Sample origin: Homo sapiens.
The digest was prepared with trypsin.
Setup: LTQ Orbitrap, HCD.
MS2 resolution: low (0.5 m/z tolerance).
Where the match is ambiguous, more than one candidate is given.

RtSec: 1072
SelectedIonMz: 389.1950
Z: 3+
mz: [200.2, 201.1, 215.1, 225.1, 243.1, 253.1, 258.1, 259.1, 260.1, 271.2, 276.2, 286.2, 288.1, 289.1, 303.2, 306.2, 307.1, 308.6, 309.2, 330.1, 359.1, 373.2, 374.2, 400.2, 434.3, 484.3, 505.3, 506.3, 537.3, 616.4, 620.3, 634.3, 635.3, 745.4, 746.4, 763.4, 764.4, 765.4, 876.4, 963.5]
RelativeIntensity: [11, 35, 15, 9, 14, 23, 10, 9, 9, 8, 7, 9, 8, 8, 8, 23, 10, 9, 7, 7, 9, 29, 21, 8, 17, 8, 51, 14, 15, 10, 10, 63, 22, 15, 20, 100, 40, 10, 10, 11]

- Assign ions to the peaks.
  253.1 is y4++, 288.1 is y2-H2O+, 289.1 is y2-NH3+, 306.2 is y2+, 308.6 is y5-H2O++, 373.2 is y6-H2O++, 434.3 is y3+, 505.3 is y4+, 506.3 is y4+ isotope, 634.3 is y5+, 635.3 is y5+ isotope, 745.4 is y6-H2O+, 746.4 is y6-NH3+, 763.4 is y6+, 764.4 is y6+ isotope, 876.4 is y7+, 963.5 is y8+

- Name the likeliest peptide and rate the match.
  1. AMSLEEAKMR (prob. 99%)

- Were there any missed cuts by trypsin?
  Missed cleavages: 1; C-terminal to K8.

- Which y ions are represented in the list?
  y2, y3, y4, y5, y6, y7 and y8.

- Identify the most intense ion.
  Ion: y6+. m/z: 763.4. Corresponds to the last 6 residues (EEAKMR), charge 1+.